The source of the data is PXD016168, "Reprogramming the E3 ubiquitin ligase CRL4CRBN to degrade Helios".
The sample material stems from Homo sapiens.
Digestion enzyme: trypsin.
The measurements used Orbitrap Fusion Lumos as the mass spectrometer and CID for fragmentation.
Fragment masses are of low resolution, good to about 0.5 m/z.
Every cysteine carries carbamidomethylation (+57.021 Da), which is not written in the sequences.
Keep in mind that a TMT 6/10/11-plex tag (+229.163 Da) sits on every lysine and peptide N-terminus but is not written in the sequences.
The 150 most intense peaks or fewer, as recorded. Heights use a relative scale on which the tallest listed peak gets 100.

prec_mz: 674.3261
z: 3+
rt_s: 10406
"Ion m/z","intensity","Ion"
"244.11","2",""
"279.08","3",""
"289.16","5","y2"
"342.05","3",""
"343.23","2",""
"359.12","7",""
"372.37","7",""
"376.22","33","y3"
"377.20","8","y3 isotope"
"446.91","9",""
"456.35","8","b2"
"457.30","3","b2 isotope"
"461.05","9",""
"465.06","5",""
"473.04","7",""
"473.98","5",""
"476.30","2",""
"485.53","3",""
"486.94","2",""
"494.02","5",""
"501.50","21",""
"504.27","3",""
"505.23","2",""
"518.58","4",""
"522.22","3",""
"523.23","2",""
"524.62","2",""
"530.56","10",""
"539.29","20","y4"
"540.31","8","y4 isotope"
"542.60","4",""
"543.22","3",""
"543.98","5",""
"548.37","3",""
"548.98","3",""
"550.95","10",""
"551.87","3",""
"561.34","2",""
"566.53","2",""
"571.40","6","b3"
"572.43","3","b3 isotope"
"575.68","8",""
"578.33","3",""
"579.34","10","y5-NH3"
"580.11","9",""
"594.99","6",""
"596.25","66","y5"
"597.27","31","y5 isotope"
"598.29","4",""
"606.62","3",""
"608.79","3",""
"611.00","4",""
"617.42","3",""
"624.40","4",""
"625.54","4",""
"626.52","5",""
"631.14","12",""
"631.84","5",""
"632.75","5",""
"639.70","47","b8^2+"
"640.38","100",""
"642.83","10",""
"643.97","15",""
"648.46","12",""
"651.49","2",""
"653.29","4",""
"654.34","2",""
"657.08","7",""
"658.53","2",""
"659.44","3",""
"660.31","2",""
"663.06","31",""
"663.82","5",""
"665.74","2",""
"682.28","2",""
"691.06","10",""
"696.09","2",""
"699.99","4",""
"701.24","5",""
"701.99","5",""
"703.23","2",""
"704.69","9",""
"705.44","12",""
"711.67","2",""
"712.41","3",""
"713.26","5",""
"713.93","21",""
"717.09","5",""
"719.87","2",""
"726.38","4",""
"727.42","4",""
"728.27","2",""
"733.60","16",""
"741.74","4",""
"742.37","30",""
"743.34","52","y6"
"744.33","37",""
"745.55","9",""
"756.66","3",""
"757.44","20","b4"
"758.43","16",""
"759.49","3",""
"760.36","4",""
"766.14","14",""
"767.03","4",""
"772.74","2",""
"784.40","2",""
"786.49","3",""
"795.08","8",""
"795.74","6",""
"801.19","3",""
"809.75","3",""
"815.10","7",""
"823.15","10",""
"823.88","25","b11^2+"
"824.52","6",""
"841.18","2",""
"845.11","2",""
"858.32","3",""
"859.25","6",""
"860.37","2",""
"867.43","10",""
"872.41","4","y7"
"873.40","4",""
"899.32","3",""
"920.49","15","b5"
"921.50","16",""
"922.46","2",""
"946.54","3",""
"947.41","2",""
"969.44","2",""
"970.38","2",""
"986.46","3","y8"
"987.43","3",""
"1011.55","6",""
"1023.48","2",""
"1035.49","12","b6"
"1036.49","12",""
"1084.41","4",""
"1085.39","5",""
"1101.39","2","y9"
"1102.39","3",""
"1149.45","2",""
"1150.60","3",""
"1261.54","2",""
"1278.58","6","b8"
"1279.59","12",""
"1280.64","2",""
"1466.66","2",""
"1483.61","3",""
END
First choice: LIS[Formyl]WYDNEFGYSNR
Confidence: fairly confident
Also possible: none close
Molecular formula: C90[13C]4H130N21[15N]O28
Theoretical neutral mass: 2019.9529 Da
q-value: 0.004
Taxon: Homo sapiens
Order taken from the database: L1-I2, N13-R14